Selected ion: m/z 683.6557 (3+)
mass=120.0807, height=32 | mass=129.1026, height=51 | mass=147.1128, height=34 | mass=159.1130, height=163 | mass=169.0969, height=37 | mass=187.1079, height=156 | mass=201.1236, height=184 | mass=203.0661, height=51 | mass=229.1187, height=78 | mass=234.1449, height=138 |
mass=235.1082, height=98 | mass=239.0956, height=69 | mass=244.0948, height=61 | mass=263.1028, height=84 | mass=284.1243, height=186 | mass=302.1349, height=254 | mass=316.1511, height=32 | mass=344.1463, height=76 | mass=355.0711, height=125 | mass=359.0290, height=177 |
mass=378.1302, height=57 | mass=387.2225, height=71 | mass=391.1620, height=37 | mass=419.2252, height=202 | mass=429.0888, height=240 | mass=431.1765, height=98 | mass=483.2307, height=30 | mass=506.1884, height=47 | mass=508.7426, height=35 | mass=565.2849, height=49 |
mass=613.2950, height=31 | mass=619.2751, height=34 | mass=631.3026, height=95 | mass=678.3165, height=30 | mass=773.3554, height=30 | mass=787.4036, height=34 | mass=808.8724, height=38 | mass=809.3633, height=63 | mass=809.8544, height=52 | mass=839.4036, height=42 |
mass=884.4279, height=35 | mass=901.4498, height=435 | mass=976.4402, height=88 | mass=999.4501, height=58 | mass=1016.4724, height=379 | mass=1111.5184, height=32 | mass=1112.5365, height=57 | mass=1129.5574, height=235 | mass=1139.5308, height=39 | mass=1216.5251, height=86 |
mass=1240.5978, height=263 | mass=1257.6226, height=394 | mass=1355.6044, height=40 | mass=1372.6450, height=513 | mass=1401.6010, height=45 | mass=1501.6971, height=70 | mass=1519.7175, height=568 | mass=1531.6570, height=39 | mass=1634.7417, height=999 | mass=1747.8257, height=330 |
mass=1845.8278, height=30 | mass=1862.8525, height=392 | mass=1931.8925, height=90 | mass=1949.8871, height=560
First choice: VSDIDFDQIDNRPDGQSK (prob. 99%)
Elemental formula: C85H133N25O34
Precursor error: +0.3 ppm
Neutral mass: 2047.945 Da
Fragment matches: 120.08 = imm. F | 129.10 = y1-H2O | 147.11 = y1 | 159.11 = a2 | 169.10 = b2-H2O | 187.11 = b2 | 201.12 = internal-DI-CO | 203.07 = internal-SD | 229.12 = internal-DI | 234.14 = y2 | 235.11 = internal-DF-CO | 244.09 = internal-DQ | 263.10 = internal-DF | 284.12 = b3-H2O | 302.13 = b3 | 316.15 = internal-SDI | 344.15 = internal-DID | 378.13 = internal-DFD | 391.16 = internal-FDQ | 419.23 = y4 | 431.18 = internal-SDID | 483.23 = internal-DNRP | 506.19 = internal-DFDQ | 508.74 = y9^2 | 565.28 = y10^2 | 613.30 = y6-H2O | 631.30 = y6 | 678.32 = y12-NH3^2 | 787.40 = y7 | 808.87 = y14-H2O^2 | 809.36 = y14-NH3^2 | 884.43 = y8-NH3 | 901.45 = y8 | 999.45 = y9-NH3 | 1016.47 = y9 | 1112.54 = y10-NH3 | 1129.56 = y10 | 1240.60 = y11-NH3 | 1257.62 = y11 | 1372.65 = y12 | 1501.70 = y13-H2O | 1519.72 = y13 | 1634.74 = y14 | 1747.83 = y15 | 1845.83 = y16-NH3 | 1862.85 = y16 | 1949.89 = y17

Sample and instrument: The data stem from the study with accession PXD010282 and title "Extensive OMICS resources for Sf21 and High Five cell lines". The study covers Spodoptera frugiperda and Trichoplusia ni. The sample: strain: High Five; material: cells; extract: tryptic peptides, high pH reversed-phase prefractionated; method: MaxQuant Andromeda peak list, HCD FTMS. Digestion enzyme: trypsin. Fragments with a clear isotope pattern were recalculated as singly charged ions.